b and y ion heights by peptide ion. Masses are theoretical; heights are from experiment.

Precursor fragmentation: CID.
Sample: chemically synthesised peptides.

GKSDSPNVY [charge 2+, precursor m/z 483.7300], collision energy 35
182.081 42 y1
186.124 4 b2
238.111 1 b5 2+
273.156 1 b3
281.150 5 y2
343.659 1 b7 2+
388.183 5 b4
393.193 41 b8 2+
395.193 1 y3
455.219 3 y8 2+
475.215 32 b5
492.245 15 y4
572.267 1 b6
579.277 4 y5
686.310 10 b7
694.304 1 y6
781.336 3 y7
785.379 100 b8
909.431 1 y8

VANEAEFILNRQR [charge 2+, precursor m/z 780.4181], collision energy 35
285.156 4 b3
303.178 10 y2
400.248 3 y6 2+
414.198 6 b4
459.279 6 y3
473.783 55 y7 2+
485.235 3 b5
538.304 6 y8 2+
573.322 4 y4
573.823 100 y9 2+
614.278 6 b6
629.333 5 b11 2+
638.344 12 y10 2+
686.406 24 y5
693.362 2 b12 2+
695.365 29 y11 2+
730.884 14 y12 2+
761.346 7 b7
799.490 5 y6
874.430 6 b8
946.558 17 y7
987.515 4 b9
1075.601 3 y8
1101.557 2 b10
1146.638 5 y9
1257.659 17 b11
1275.680 2 y10
1385.717 19 b12
1389.723 2 y11
1460.760 1 y12

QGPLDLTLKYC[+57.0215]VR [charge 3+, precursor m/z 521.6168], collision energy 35
175.119 4 y1
186.087 2 b2
217.613 1 y3 2+
274.187 2 y2
283.140 1 b3
299.144 6 y4 2+
363.192 14 y5 2+
396.224 1 b4
419.734 15 y6 2+
434.218 10 y3
470.258 41 y7 2+
483.785 2 b9 2+
511.251 5 b5
526.800 58 y8 2+
565.316 1 b10 2+
584.313 100 y9 2+
597.281 36 y4
624.335 2 b6
640.855 15 y10 2+
645.332 1 b11 2+
689.382 49 y11 2+
694.866 1 b12 2+
717.892 10 y12 2+
725.376 14 y5
725.383 14 b7
838.460 3 y6
838.467 3 b8
939.508 1 y7
966.562 1 b9
1129.625 1 b10

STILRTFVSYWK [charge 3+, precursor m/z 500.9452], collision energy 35
147.113 1 y1
167.100 1 y2 2+
189.087 8 b2
286.182 1 b5 2+
292.147 1 y4 2+
302.171 1 b3
333.192 1 y2
336.706 1 b6 2+
341.682 2 y5 2+
410.240 11 b7 2+
415.216 2 y6 2+
415.255 2 b4
459.774 9 b8 2+
465.740 1 y7 2+
543.790 5 y8 2+
571.356 1 b5
583.287 13 y4
600.332 34 y9 2+
656.874 100 y10 2+
672.404 1 b6
677.861 1 b11 2+
682.356 14 y5
707.398 2 y11 2+
819.472 2 b7
829.424 1 y6
918.541 1 b8
930.472 1 y7
1005.573 1 b9
1086.573 1 y8
1168.636 1 b10

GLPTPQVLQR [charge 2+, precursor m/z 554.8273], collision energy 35
171.113 1 b2
175.119 1 y1
268.166 1 b3
303.178 1 y2
322.198 1 y5 2+
369.213 2 b4
370.724 1 y6 2+
416.262 1 y3
421.248 1 y7 2+
466.266 1 b5
469.775 100 y8 2+
515.330 1 y4
526.317 1 y9 2+
594.325 1 b6
643.389 1 y5
693.393 1 b7
740.441 8 y6
806.477 1 b8
841.489 1 y7
934.536 1 b9
938.542 4 y8

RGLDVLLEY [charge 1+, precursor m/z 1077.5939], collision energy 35
311.124 1 y2
327.214 5 b3
424.208 1 y3
442.241 100 b4
537.292 1 y4
541.309 9 b5
636.360 2 y5
654.393 11 b6
751.387 1 y6
767.477 25 b7
864.471 1 y7
896.520 94 b8
921.493 1 y8

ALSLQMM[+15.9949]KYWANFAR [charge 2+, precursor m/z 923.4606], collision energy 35
272.160 4 b3
385.245 6 b4
393.224 11 y3
460.241 3 b8 2+
464.227 1 y7 2+
507.267 31 y4
513.303 13 b5
528.275 3 y8 2+
578.305 54 y5
601.792 2 y9 2+
644.344 12 b6
667.313 5 y10 2+
670.331 1 b11 2+
727.352 11 b12 2+
731.342 12 y11 2+
764.384 100 y6
791.379 13 b7
800.886 12 b13 2+
887.942 5 y14 2+
927.447 37 y7
1055.542 54 y8
1082.537 29 b9
1202.578 31 y9
1268.617 14 b10
1333.618 40 y10
1339.654 10 b11
1453.697 4 b12
1461.677 17 y11
1574.761 2 y12
1600.765 3 b13
1661.793 3 y13
1671.802 5 b14

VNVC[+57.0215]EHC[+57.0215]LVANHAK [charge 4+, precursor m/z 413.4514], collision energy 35
147.113 1 y1
157.089 1 y4 3+
178.108 1 y3 2+
214.119 12 b2
218.150 1 y2
235.130 1 y4 2+
270.648 2 y5 2+
304.829 1 y8 3+
313.187 5 b3
320.182 2 y6 2+
350.515 3 y9 3+
355.209 1 y3
370.163 2 b6 2+
376.724 2 y7 2+
393.529 8 y10 3+
446.873 21 y11 3+
450.179 1 b7 2+
456.740 4 y8 2+
469.252 3 y4
473.218 1 b4
479.896 100 y12 3+
502.231 2 b13 3+
506.721 9 b8 2+
517.910 54 y13 3+
525.269 3 y9 2+
540.289 56 y5
556.255 1 b9 2+
589.790 8 y10 2+
591.773 1 b10 2+
602.260 1 b5
639.357 3 y6
669.806 18 y11 2+
717.324 1 b12 2+
739.319 1 b6
752.441 1 y7
752.843 1 b13 2+
899.350 1 b7
912.472 1 y8
1182.539 1 b10

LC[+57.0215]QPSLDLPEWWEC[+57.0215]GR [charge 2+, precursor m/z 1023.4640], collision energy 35
392.171 6 y3
402.181 8 b3
499.233 1 b4
521.214 12 y4
560.237 1 y8 2+
586.265 2 b5
616.779 1 y9 2+
674.293 1 y10 2+
699.349 7 b6
707.293 24 y5
774.351 1 y12 2+
814.376 15 b7
822.877 17 y13 2+
886.907 23 y14 2+
893.372 17 y6
927.460 38 b8
966.922 7 y15 2+
1119.468 100 y8
1153.556 6 b10
1232.552 28 y9
1339.635 9 b11
1347.579 22 y10
1460.663 4 y11
1525.714 7 b12
1547.695 3 y12
1644.748 36 y13
1654.757 2 b13
1772.806 1 y14
1814.788 1 b14
1871.809 1 b15
1932.837 1 y15

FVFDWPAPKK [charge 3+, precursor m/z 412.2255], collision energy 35
138.108 1 y2 2+
147.113 1 y1
222.152 1 y4 2+
247.144 36 b2
270.679 5 y5 2+
275.208 1 y2
363.719 34 y6 2+
372.261 9 y3
394.213 3 b3
421.232 4 y7 2+
443.298 3 y4
494.766 100 y8 2+
509.239 7 b4
540.350 14 y5
544.300 13 y9 2+
544.782 8 b9 2+
695.319 2 b5
726.430 5 y6
792.372 1 b6
841.457 1 y7
863.409 1 b7
960.461 1 b8
988.525 1 y8

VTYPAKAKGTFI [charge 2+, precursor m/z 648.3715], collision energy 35
201.123 2 b2
279.170 6 y2
364.187 1 b3
366.208 1 b7 2+
380.218 1 y3
382.737 1 y7 2+
418.255 1 y8 2+
430.255 1 b8 2+
437.239 1 y4
461.239 1 b4
466.782 52 y9 2+
509.290 3 b10 2+
532.277 2 b5
548.313 100 y10 2+
565.334 7 y5
582.824 7 b11 2+
598.837 15 y11 2+
636.372 10 y6
660.372 1 b6
731.409 4 b7
764.466 6 y7
835.504 6 y8
859.504 6 b8
916.525 1 b9
932.556 79 y9
1017.573 5 b10
1095.620 10 y10
1164.641 1 b11
1196.667 1 y11

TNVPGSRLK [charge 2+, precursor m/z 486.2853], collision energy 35
147.113 1 y1
216.098 43 b2
252.169 1 y4 2+
260.197 1 y2
315.166 18 b3
329.206 5 y6 2+
378.740 6 y7 2+
412.219 2 b4
413.233 1 b8 2+
416.298 1 y3
469.241 7 b5
503.330 1 y4
556.273 1 b6
560.352 3 y5
657.404 100 y6
712.374 1 b7
756.473 7 y7
825.458 2 b8
870.516 1 y8

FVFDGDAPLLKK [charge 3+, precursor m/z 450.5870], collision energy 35
138.108 1 y2 2+
147.113 3 y1
247.144 34 b2
251.192 1 y4 2+
275.208 1 y2
299.718 5 y5 2+
335.237 29 y6 2+
388.292 1 y3
392.750 1 y7 2+
394.213 2 b3
421.261 16 y8 2+
478.774 13 y9 2+
501.376 1 y4
509.239 2 b4
552.308 100 y10 2+
566.261 1 b5
598.429 4 y5
601.843 15 y11 2+
602.324 10 b11 2+
669.466 3 y6
681.288 6 b6
752.325 1 b7
784.493 1 y7
841.514 2 y8
849.378 1 b8
956.541 1 y9
962.462 1 b9
1075.546 1 b10

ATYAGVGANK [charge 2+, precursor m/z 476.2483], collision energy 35
147.113 1 y1
173.092 13 b2
244.645 2 y5 2+
261.156 6 y2
273.156 1 y6 2+
308.674 1 y7 2+
332.193 6 y3
336.155 13 b3
389.214 39 y4
390.206 82 y8 2+
407.193 34 b4
440.730 7 y9 2+
464.214 5 b5
488.283 14 y5
545.304 100 y6
563.282 21 b6
616.341 43 y7
620.304 3 b7
691.341 3 b8
779.405 65 y8
805.384 3 b9
880.452 1 y9